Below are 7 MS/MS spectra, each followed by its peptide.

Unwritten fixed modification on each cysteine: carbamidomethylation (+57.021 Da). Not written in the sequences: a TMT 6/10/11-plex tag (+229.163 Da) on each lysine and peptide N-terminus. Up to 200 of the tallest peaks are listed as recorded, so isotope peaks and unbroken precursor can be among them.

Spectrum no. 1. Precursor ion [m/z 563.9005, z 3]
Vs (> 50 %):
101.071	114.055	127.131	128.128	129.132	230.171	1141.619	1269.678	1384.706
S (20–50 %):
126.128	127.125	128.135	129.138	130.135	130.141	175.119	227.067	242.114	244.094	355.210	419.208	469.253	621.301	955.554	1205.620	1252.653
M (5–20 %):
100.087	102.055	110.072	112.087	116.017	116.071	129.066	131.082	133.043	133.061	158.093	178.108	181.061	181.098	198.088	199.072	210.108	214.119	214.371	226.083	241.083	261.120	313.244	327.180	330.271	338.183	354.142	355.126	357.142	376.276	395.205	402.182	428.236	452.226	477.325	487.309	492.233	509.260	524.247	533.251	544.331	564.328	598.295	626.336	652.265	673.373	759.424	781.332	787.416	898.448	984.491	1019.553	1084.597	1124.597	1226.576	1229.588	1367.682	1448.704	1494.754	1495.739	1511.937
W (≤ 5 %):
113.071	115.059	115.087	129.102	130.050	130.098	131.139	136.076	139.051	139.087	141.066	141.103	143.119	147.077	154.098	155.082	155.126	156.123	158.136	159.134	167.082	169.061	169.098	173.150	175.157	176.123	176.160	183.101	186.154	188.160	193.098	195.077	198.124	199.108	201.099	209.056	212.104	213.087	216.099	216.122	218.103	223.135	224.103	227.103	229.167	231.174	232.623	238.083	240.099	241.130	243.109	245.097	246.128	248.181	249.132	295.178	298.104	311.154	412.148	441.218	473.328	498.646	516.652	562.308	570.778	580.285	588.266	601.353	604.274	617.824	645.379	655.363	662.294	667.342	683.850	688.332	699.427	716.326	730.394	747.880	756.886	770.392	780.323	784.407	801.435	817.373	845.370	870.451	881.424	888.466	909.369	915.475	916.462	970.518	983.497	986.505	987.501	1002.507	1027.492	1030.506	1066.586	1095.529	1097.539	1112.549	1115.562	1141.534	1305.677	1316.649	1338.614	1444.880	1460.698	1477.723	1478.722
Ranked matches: {"M(+15.99)DCQECPEGYR": 0.90}
Monoisotopic mass: 1688.6796 Da
Mass error: +0.1 ppm
Taxon: Homo sapiens
Peak assignments: 101.07 (imm Q), 230.17 (whole tag), 129.13 (reporter ion), 127.13 (reporter ion), 128.13 (reporter ion), 126.13 (reporter ion), 175.12 (y1), 127.13 (reporter ion), 130.14 (reporter ion), 130.14 (reporter ion), 129.14 (reporter ion), 128.14 (reporter ion), 621.30 (y5), 338.18 (y2), 133.04 (imm C(cam)), 102.06 (imm E), 395.21 (y3), 158.09 (y1-NH3), 492.23 (b2), 112.09 (imm R-NH3), 781.33 (y6), 652.27 (b3), 428.24 (b2-CH4SO), 524.25 (y4), 845.37 (b5-CH4SO), 311.15 (y5++), 231.17 (whole tag iso1), 909.37 (b5), 136.08 (imm Y), 716.33 (b4-CH4SO), 588.27 (b3-CH4SO), 131.14 (reporter ion), 604.27 (y5-NH3), 780.32 (b4), 176.12 (y1 iso1)

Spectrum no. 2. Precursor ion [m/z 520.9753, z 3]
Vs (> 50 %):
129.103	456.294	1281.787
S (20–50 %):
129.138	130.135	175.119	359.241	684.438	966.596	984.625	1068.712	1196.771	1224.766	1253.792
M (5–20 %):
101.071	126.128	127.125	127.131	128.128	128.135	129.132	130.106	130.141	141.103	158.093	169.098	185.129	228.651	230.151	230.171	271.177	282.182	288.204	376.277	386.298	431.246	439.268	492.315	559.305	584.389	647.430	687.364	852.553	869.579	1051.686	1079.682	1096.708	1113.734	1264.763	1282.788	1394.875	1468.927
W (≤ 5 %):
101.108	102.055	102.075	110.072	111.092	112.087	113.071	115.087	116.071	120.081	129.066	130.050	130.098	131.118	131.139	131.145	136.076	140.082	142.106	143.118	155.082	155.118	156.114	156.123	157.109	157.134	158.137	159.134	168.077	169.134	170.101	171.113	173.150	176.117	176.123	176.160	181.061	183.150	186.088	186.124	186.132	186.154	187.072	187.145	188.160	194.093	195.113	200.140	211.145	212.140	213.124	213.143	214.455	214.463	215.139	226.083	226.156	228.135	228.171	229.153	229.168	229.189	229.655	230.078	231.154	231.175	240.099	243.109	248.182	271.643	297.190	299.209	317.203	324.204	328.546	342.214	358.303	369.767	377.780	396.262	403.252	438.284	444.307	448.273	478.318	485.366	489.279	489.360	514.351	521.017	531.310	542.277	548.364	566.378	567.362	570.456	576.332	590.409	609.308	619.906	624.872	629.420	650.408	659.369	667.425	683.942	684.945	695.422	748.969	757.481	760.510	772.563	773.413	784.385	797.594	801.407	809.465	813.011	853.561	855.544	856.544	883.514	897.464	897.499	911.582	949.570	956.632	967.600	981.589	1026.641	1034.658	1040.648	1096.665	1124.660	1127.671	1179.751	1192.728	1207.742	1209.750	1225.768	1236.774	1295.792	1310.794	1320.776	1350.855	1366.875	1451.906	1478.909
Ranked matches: {"SNQQNLGTIK": 0.90}
Monoisotopic mass: 1559.9037 Da
Mass error: +0.2 ppm
Taxon: Homo sapiens
Peak assignments: 129.14 (reporter ion), 130.14 (reporter ion), 230.17 (whole tag), 130.14 (reporter ion), 376.28 (y1), 128.13 (reporter ion), 129.13 (reporter ion), 127.13 (reporter ion), 559.31 (b3), 127.13 (reporter ion), 647.43 (y4), 126.13 (reporter ion), 101.07 (imm Q), 431.25 (b2), 128.14 (reporter ion), 687.36 (b4), 801.41 (b5), 489.36 (y2), 629.42 (y4-H2O), 317.20 (b1), 531.31 (a3), 856.54 (y6-H2O), 590.41 (y3), 131.14 (reporter ion), 231.18 (whole tag iso1), 403.25 (a2), 659.37 (a4), 542.28 (b3-NH3), 131.15 (reporter ion), 897.46 (b6-NH3), 784.39 (b5-NH3), 773.41 (a5), 760.51 (y5), 102.08 (imm Q iso1)

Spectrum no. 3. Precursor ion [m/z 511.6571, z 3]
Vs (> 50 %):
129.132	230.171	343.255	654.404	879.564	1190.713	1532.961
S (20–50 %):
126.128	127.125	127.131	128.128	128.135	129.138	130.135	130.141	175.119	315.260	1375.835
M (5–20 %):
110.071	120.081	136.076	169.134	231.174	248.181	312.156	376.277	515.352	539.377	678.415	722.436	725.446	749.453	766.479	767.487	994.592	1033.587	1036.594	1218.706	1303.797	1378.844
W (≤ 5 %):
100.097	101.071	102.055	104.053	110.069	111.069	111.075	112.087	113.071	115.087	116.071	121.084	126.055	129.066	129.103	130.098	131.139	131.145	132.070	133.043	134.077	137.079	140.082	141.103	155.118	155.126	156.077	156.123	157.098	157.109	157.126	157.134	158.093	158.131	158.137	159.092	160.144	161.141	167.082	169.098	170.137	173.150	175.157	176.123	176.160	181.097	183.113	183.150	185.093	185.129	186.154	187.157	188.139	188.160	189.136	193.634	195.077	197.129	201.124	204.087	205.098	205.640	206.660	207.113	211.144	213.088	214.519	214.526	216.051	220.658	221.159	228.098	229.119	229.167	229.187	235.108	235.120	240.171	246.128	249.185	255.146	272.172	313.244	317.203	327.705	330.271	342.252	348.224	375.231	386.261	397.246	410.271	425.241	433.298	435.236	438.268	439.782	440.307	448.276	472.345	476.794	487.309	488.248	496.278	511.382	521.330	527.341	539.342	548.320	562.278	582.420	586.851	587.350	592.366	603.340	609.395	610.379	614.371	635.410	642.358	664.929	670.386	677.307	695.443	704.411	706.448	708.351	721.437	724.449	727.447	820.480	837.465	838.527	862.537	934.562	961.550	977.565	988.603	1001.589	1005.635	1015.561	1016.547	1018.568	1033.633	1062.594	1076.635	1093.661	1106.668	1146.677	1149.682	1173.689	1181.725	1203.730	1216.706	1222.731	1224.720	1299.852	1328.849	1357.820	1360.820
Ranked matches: {"LPVDIAYKR": 0.99}
Monoisotopic mass: 1531.9492 Da
Mass error: +0.2 ppm
Taxon: Homo sapiens
Peak assignments: 230.17 (whole tag), 879.56 (y5), 1190.71 (y8), 1532.96 (precursor), 343.26 (b1), 654.40 (b4), 129.13 (reporter ion), 130.14 (reporter ion), 130.14 (reporter ion), 129.14 (reporter ion), 127.13 (reporter ion), 128.13 (reporter ion), 126.13 (reporter ion), 127.13 (reporter ion), 128.14 (reporter ion), 315.26 (a1), 175.12 (y1), 312.16 (internal-PVD), 136.08 (imm Y), 169.13 (internal-PV-CO), 678.42 (y3-NH3), 749.45 (y4-NH3), 766.48 (y4), 994.59 (y6), 515.35 (y2-NH3), 539.38 (b3), 231.17 (whole tag iso1), 767.49 (y4 iso1), 112.09 (imm R-NH3), 197.13 (internal-PV), 1093.66 (y7), 977.57 (y6-NH3), 157.13 (internal-IA-CO), 521.33 (internal-YK), 838.53 (b6), 158.09 (y1-NH3), 862.54 (y5-NH3), 587.35 (y8-NH3++), 425.24 (internal-PVDI), 695.44 (y3), 201.12 (internal-DI-CO), 592.37 (internal-AYK), 185.13 (internal-IA), 496.28 (internal-PVDIA), 131.14 (reporter ion), 207.11 (internal-AY-CO), 586.85 (y8-H2O++), 229.12 (internal-DI), 348.22 (y3++), 131.15 (reporter ion), 440.31 (b2), 157.11 (y1-H2O), 1173.69 (y8-NH3), 137.08 (imm Y iso1), 375.23 (y4-NH3++), 176.12 (y1 iso1), 170.14 (internal-PV-CO iso1), 1076.64 (y7-NH3), 1001.59 (b7), 235.11 (internal-AY)

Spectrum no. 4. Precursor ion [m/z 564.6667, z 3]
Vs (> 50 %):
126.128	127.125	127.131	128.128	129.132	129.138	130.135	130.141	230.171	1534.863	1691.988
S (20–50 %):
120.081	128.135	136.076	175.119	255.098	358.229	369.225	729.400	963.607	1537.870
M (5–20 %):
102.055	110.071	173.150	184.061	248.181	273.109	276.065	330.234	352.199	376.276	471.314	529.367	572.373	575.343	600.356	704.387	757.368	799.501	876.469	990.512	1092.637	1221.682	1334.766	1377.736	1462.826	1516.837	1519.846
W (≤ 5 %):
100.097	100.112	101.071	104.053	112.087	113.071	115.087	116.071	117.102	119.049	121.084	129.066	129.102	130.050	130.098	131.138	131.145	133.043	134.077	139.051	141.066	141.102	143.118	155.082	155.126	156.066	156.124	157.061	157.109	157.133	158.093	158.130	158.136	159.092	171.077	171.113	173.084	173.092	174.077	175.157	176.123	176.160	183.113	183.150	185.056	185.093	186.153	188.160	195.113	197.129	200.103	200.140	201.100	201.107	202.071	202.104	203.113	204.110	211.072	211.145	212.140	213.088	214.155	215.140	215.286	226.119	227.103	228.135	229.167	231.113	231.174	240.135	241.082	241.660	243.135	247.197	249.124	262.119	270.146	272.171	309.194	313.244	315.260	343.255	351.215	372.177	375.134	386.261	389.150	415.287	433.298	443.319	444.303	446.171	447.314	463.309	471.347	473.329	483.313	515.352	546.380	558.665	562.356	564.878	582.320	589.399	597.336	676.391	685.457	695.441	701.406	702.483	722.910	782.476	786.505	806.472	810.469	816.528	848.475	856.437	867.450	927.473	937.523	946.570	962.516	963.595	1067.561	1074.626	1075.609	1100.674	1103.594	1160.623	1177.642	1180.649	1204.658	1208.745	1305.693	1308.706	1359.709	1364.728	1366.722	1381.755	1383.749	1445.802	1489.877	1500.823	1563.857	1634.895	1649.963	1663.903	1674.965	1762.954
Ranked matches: {"QIEEFNIGKR": 0.99}
Monoisotopic mass: 1690.9772 Da
Mass error: +0.6 ppm
Taxon: Homo sapiens
Peak assignments: 1691.99 (precursor), 129.13 (reporter ion), 127.13 (reporter ion), 126.13 (reporter ion), 130.14 (reporter ion), 128.13 (reporter ion), 129.14 (reporter ion), 127.13 (reporter ion), 230.17 (whole tag), 130.14 (reporter ion), 128.14 (reporter ion), 175.12 (y1), 120.08 (imm F), 729.40 (b4), 358.23 (b1), 600.36 (b3), 1334.77 (y9), 572.37 (y3-NH3), 471.31 (b2), 1092.64 (y7), 1221.68 (y8), 102.06 (imm E), 330.23 (a1), 990.51 (b6), 876.47 (b5), 799.50 (y5-NH3), 112.09 (imm R-NH3), 702.48 (y4), 372.18 (internal-IEE), 816.53 (y5), 231.17 (whole tag iso1), 701.41 (a4), 685.46 (y4-NH3), 158.09 (y1-NH3), 963.60 (y6), 589.40 (y3), 131.14 (reporter ion), 443.32 (a2), 515.35 (y2-NH3), 131.15 (reporter ion), 101.07 (imm Q), 848.48 (a5), 121.08 (imm F iso1), 1204.66 (y8-NH3), 962.52 (a6), 157.11 (y1-H2O), 946.57 (y6-NH3), 176.12 (y1 iso1), 558.67 (precursor-H2O+++), 1075.61 (y7-NH3), 1160.62 (b8), 1074.63 (y7-H2O), 1103.59 (b7)

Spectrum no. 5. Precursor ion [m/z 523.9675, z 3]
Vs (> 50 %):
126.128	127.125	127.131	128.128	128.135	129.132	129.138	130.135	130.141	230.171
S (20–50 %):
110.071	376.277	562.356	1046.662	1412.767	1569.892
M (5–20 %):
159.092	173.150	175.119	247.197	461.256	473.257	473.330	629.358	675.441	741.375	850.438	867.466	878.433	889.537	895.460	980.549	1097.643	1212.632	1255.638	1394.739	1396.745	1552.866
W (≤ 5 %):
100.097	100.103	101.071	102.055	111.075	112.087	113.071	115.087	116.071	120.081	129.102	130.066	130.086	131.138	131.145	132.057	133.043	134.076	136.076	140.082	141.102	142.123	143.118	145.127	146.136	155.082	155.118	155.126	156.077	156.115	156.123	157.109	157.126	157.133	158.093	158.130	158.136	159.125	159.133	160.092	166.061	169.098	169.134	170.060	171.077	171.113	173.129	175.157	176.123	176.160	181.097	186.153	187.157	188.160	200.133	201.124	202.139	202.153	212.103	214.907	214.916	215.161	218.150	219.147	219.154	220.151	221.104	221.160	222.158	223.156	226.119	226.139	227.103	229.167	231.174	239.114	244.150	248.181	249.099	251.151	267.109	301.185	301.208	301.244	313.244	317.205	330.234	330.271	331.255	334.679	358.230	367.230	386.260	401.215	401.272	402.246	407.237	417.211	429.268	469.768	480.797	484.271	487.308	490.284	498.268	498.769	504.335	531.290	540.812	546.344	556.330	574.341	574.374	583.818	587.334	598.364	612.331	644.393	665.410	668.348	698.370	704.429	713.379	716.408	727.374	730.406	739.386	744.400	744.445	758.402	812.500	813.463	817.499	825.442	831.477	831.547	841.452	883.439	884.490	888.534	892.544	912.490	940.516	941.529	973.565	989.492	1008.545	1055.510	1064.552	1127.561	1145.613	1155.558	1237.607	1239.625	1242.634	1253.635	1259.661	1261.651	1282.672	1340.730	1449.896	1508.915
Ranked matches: {"QDREHLWK": 0.99}
Monoisotopic mass: 1568.8829 Da
Mass error: -1.4 ppm
Taxon: Homo sapiens
Peak assignments: 129.13 (reporter ion), 130.14 (reporter ion), 127.13 (reporter ion), 128.13 (reporter ion), 127.13 (reporter ion), 129.14 (reporter ion), 126.13 (reporter ion), 130.14 (reporter ion), 128.14 (reporter ion), 230.17 (whole tag), 1569.89 (precursor), 110.07 (imm H), 376.28 (y1), 562.36 (y2), 878.43 (b5-NH3), 741.38 (b4-NH3), 675.44 (y3), 473.26 (b2), 895.46 (b5), 1097.64 (y6), 980.55 (a6), 629.36 (b3), 867.47 (a5), 159.09 (imm W), 231.17 (whole tag iso1), 1008.55 (b6), 758.40 (b4), 730.41 (a4), 358.23 (b1), 131.14 (reporter ion), 812.50 (y4), 612.33 (b3-NH3), 102.06 (imm E), 131.15 (reporter ion), 111.08 (imm H iso1), 330.23 (a1), 112.09 (imm R-NH3), 101.07 (imm Q), 540.81 (y6-NH3++)

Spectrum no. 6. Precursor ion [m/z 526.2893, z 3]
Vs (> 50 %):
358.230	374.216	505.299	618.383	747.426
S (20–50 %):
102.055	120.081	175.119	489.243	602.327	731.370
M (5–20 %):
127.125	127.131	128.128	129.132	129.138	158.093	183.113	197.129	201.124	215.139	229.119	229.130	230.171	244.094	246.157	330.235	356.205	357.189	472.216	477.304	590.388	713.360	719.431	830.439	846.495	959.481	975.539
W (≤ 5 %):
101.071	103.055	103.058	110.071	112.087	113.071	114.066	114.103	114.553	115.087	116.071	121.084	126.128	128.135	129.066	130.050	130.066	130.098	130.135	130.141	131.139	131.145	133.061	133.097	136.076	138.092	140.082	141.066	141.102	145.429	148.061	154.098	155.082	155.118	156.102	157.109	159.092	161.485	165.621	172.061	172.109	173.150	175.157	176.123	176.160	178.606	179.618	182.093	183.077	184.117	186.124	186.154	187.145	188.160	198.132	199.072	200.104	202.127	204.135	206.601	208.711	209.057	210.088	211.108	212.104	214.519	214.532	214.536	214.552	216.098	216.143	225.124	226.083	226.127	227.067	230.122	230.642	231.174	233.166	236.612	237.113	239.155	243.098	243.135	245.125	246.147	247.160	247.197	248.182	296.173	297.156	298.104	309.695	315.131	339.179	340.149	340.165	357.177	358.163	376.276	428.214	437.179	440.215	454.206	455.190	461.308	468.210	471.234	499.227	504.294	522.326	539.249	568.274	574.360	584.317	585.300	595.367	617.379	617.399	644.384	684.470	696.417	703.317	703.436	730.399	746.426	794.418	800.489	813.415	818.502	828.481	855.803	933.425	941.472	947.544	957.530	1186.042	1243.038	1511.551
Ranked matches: {"QFLEVELDQAR": 0.99}
Monoisotopic mass: 1575.8460 Da
Mass error: +0.1 ppm
Taxon: Homo sapiens
Peak assignments: 505.30 (b2), 747.43 (b4), 358.23 (b1), 374.22 (y3), 618.38 (b3), 602.33 (y5), 731.37 (y6), 489.24 (y4), 175.12 (y1), 102.06 (imm E), 120.08 (imm F), 477.30 (a2), 830.44 (y7), 230.17 (whole tag), 201.12 (internal-EV-CO), 719.43 (a4), 330.24 (a1), 229.12 (internal-EV), 590.39 (a3), 713.36 (y6-H2O), 158.09 (y1-NH3), 246.16 (y2), 244.09 (internal-DQ), 846.50 (b5), 129.13 (reporter ion), 128.13 (reporter ion), 357.19 (y3-NH3), 472.22 (y4-NH3), 959.48 (y8), 127.13 (reporter ion), 229.13 (y2-NH3), 215.14 (internal-LE-CO), 127.13 (reporter ion), 975.54 (b6), 129.14 (reporter ion), 356.21 (y3-H2O), 130.14 (reporter ion), 126.13 (reporter ion), 340.15 (internal-EVE-H2O), 130.14 (reporter ion), 101.07 (imm Q), 225.12 (internal-LE-H2O), 128.14 (reporter ion), 243.14 (internal-LE), 941.47 (y8-H2O), 315.13 (internal-DQA), 357.18 (internal-LDQ), 211.11 (internal-EV-H2O), 112.09 (imm R-NH3), 818.50 (a5), 585.30 (y5-NH3), 200.10 (internal-QA), 358.16 (internal-EVE), 121.08 (imm F iso1), 176.12 (y1 iso1), 471.23 (y4-H2O), 157.11 (y1-H2O), 236.61 (y4-NH3++), 947.54 (a6), 231.17 (whole tag iso1), 230.12 (internal-EV iso1), 103.06 (imm E iso1), 172.11 (internal-QA-CO), 584.32 (y5-H2O), 428.21 (internal-LDQA), 131.15 (reporter ion), 247.16 (y2 iso1), 957.53 (b6-H2O), 216.10 (internal-DQ-CO), 202.13 (internal-EV-CO iso1), 245.13 (y4++), 730.40 (b4-NH3), 226.13 (internal-LE-H2O iso1), 216.14 (internal-LE-CO iso1), 813.42 (y7-NH3), 237.11 (y4-NH3++ iso1), 131.14 (reporter ion), 828.48 (b5-H2O)

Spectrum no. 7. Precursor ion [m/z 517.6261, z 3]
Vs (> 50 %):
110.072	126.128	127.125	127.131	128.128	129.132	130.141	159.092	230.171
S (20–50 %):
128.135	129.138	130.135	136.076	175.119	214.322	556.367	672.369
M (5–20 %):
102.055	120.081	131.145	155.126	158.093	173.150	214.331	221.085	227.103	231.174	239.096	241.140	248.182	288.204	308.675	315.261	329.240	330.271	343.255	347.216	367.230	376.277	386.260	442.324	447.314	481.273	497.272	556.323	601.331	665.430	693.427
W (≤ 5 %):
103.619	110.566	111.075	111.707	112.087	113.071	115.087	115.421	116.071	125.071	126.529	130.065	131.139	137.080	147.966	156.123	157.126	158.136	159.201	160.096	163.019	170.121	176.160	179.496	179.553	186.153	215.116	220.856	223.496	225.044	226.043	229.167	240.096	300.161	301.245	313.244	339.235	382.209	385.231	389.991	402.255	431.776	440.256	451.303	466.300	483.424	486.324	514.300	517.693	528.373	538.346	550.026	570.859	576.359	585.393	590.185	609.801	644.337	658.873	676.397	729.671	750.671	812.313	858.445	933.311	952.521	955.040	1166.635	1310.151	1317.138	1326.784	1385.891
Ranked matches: {"IVNHWASPELR": 0.99}
Monoisotopic mass: 1549.8568 Da
Mass error: -0.2 ppm
Taxon: Homo sapiens
Peak assignments: 110.07 (imm H), 230.17 (whole tag), 127.13 (reporter ion), 127.13 (reporter ion), 128.13 (reporter ion), 129.13 (reporter ion), 126.13 (reporter ion), 159.09 (imm W), 130.14 (reporter ion), 129.14 (reporter ion), 130.14 (reporter ion), 556.37 (b3), 128.14 (reporter ion), 175.12 (y1), 672.37 (y6), 288.20 (y2), 343.26 (b1), 442.32 (b2), 693.43 (b4), 227.10 (internal-PE), 601.33 (y5), 131.15 (reporter ion), 231.17 (whole tag iso1), 315.26 (a1), 665.43 (a4), 158.09 (y1-NH3), 497.27 (y4-NH3), 347.22 (b4++), 102.06 (imm E), 858.45 (y7), 131.14 (reporter ion), 676.40 (b4-NH3), 528.37 (a3), 514.30 (y4), 111.08 (imm H iso1), 160.10 (imm W iso1), 440.26 (b5++), 112.09 (imm R-NH3)

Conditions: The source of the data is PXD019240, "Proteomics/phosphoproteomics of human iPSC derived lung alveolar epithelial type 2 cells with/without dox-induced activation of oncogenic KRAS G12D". In terms of species, the sample is from Homo sapiens. Proteolysis was carried out with trypsin. The measurements were made on Q Exactive HF-X. Fragments with a clear isotope pattern were recalculated as singly charged ions.